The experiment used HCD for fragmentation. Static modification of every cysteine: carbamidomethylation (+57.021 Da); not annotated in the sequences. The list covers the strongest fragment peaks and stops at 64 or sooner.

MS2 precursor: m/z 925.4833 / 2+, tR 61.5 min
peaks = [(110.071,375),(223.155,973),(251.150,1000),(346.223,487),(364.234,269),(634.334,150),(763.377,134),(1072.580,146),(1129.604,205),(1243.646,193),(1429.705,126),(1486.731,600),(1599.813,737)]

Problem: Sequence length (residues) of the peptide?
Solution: 17 amino acid residues.

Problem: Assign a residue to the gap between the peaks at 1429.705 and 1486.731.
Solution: A residue mass of 57.021, that of glycine (G), matches the observed gap of 57.026.

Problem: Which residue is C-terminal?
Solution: Arginine, R.

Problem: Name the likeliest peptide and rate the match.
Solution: HLIGGENGPVLEVICSR (confidence 0.99)

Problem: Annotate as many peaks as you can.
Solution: [(110.071, "imm H"), (223.155, "a2+"), (251.150, "b2+"), (346.223, "b3-H2O+"), (364.234, "b3+"), (634.334, "y5+"), (763.377, "y6+"), (1072.580, "y9+"), (1129.604, "y10+"), (1243.646, "y11+"), (1429.705, "y13+"), (1486.731, "y14+"), (1599.813, "y15+")]

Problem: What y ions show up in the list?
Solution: y5, y6, y9, y10, y11, y13, y14 and y15.

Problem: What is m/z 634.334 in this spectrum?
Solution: Ion: y5+. m/z: 634.334. Corresponds to the last 5 residues (VICSR), charge 1+.